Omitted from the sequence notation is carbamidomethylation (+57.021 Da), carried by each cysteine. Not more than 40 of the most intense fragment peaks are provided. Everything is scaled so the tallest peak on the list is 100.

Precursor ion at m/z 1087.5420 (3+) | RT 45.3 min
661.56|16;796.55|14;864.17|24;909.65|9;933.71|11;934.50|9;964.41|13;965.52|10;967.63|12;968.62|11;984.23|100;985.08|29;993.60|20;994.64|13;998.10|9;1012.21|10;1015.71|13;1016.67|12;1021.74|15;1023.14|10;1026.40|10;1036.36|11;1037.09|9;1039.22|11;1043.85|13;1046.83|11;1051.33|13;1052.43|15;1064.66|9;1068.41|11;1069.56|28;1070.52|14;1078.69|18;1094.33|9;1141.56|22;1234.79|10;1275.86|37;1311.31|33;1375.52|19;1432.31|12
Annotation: 796.55 [y7] | 909.65 [y8 +L] | 1234.79 [y11 +PVE] | 661.56 [y12++ +S] | 1275.86 [y22++] | 1311.31 [y23++ +A] | 1375.52 [y24++ +Q] | 998.10 [y26+++ +EL] | 864.17 [b15++]
Top hit: VVAELQAGM[Oxidation]CFINNYNVSPVELPFGGYKK 90%
Mods: oxidation on M9 | Molecular formula: C148H226N36O43S2 | Precursor error: -0.1 ppm

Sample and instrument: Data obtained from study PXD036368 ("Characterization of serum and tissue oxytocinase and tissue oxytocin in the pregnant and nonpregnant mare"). The origin of the sample is Equus caballus. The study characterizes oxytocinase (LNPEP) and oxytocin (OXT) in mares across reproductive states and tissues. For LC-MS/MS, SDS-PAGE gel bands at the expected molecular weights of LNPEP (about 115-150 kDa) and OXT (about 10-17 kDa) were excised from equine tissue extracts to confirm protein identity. Protease used: trypsin. The instrument in this experiment was Orbitrap Fusion. Fragment tolerance: 0.5 m/z.